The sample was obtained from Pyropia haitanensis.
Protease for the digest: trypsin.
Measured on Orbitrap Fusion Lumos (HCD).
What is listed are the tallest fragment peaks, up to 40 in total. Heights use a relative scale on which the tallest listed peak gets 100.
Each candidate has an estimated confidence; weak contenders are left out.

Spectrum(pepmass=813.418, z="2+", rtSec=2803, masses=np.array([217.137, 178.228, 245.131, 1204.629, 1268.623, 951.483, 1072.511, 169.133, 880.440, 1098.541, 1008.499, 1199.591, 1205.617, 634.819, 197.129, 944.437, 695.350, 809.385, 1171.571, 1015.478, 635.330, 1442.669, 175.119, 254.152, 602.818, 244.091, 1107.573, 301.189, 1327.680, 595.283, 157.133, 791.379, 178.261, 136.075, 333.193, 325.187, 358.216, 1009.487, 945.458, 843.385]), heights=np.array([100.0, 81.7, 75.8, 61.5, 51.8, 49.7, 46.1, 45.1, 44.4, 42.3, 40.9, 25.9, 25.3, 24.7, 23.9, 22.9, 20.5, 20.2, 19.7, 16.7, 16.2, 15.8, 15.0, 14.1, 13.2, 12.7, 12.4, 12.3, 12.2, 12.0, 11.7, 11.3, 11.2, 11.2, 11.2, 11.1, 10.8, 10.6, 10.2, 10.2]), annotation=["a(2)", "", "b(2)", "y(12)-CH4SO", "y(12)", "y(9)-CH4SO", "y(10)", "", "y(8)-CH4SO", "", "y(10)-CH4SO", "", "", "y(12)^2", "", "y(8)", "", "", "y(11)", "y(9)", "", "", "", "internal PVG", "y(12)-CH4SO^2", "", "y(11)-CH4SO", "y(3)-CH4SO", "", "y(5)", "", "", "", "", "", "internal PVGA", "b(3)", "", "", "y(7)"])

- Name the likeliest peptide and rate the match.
  MILPVGATTFTEAM[Oxidation]K (0.99)

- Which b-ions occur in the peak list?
  b2 and b3.

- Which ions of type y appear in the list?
  y5, y7, y8, y9, y10, y11 and y12.

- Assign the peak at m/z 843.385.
  The ion y(7) accounts for m/z 843.385: the last 7 residues (TFTEAMK), charge 1+.